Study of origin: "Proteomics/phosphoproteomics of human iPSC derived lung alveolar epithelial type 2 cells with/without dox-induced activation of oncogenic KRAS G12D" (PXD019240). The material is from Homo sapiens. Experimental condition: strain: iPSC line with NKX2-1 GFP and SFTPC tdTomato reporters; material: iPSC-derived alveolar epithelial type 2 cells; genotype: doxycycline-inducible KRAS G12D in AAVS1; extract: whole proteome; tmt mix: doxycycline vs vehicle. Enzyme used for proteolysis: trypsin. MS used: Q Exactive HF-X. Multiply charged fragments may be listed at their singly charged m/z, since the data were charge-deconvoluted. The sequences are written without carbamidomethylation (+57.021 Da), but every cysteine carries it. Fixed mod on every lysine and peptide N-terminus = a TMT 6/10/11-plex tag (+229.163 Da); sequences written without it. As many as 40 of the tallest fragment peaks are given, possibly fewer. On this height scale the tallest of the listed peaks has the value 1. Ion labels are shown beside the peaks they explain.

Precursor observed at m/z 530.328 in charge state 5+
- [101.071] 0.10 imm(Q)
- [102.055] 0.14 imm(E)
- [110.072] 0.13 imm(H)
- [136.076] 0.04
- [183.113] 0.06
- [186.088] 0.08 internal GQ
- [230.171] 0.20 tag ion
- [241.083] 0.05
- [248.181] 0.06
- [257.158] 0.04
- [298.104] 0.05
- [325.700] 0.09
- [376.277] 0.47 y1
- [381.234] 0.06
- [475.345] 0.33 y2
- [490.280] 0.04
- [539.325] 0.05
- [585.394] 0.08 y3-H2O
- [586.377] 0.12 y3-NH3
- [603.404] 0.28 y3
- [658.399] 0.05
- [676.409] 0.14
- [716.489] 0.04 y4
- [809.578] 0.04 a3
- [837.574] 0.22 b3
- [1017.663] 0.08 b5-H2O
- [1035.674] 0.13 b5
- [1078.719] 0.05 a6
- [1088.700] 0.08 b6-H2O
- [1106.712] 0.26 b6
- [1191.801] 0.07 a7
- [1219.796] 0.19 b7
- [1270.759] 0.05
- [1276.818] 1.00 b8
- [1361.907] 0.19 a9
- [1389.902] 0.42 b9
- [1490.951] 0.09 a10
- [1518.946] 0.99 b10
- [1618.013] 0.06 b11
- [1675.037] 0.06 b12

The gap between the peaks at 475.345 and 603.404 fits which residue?
It works out to 128.059, which fits glutamine (Q) (residue mass 128.059).

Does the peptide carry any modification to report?
No modifications to list.

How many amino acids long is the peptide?
Its length is 18 residues.

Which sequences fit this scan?
IKHPTALGLEVGQEIQVK - 99%

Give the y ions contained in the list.
y1, y2, y3 and y4.

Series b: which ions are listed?
b3, b5, b6, b7, b8, b9, b10, b11 and b12.

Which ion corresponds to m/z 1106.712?
Ion: b6. m/z: 1106.712. Corresponds to the first 6 residues (IKHPTA), charge 1+.

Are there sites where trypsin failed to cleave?
Yes: after K2 (1 in all).